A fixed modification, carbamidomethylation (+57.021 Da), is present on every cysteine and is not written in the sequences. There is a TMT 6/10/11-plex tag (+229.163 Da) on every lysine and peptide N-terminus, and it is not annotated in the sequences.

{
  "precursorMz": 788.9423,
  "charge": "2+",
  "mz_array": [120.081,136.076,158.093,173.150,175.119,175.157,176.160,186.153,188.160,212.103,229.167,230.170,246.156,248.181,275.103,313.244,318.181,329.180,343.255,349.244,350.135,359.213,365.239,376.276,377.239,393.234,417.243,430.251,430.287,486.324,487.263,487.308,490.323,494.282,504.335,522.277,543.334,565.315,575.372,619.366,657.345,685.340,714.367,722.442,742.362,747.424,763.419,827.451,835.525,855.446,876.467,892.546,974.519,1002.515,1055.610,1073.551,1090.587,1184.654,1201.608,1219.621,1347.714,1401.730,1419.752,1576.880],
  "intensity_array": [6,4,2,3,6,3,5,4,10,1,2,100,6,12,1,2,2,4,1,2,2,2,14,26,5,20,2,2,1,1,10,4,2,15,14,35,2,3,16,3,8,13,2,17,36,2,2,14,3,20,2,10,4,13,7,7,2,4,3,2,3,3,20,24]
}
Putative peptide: YEYGIFAQK
Confidence in the match: 99%
Runners-up: n/a
Molecular formula: C70[13C]8H115N13[15N]2O19
Monoisotopic mass: 1575.8703 Da
Bonds covered: 8 of 8
Observed mass: 1575.870 Da
Residues whose order the peaks leave open: none
Marked peaks: 376.276 y1; 504.335 y2; 575.372 y3; 722.442 y4; 835.525 y5; 892.546 y6; 1055.610 y7; 1184.654 y8; 393.234 b1; 522.277 b2; 685.340 b3; 742.362 b4; 855.446 b5; 1002.515 b6; 1073.551 b7; 1201.608 b8; 486.324 y2-H2O; 487.308 y2-NH3; 365.239 a1; 494.282 a2; 657.345 a3; 714.367 a4; 827.451 a5; 974.519 a6; 1576.880 parent; 318.181 internal-GIF; 350.135 internal-EYG; 120.081 immonium F; 136.076 immonium Y; 230.170 whole tag

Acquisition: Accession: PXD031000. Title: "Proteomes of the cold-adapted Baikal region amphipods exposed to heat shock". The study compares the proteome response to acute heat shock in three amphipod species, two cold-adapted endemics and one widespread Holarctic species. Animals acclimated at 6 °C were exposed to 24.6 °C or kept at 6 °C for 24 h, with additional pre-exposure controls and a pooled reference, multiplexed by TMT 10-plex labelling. Protein cleavage by trypsin. Spectra from Q Exactive. Where isotope peaks gave a fragment's charge, it was converted to its singly charged m/z.